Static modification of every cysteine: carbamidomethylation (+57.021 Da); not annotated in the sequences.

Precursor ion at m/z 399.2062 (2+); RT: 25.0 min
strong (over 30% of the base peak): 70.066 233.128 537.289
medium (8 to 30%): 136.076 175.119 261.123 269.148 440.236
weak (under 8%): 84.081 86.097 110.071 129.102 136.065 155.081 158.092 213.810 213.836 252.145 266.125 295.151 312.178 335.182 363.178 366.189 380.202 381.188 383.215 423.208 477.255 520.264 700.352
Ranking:
* PYPGAHR - 0.99
Calculated monoisotopic mass: 796.3980 Da; Precursor error: -0.2 ppm; Share of listed intensity explained: 92%; Bonds covered: 6 of 6; Protein: Platelet-derived growth factor (PDGF) family profile domain-containing protein (DPMN_116218, A0A9D4QTC7); Position in protein: 139-145; Species: Dreissena polymorpha; Observed mass: 796.398 Da; Specificity: one end was not made by the enzyme
Fragment assignments: 70.066 P immonium, 110.071 H immonium, 136.076 Y immonium, 155.081 int PG, 158.092 y1-NH3, 175.119 y1, 233.128 a2, 261.123 b2, 266.125 int GAH, 269.148 y5(2+), 295.151 y2-NH3, 312.178 y2, 363.178 int PGAH, 366.189 y3-NH3, 383.215 y3, 423.208 y4-NH3, 440.236 y4, 520.264 y5-NH3, 537.289 y5, 700.352 y6

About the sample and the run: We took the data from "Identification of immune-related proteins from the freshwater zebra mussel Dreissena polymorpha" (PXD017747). organism=Dreissena polymorpha. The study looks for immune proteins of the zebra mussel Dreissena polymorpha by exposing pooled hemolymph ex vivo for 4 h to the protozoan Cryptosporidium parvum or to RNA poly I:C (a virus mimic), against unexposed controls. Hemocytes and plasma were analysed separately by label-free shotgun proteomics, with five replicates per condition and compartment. The digesting enzyme was trypsin. Mass spectrometer: Q Exactive HF.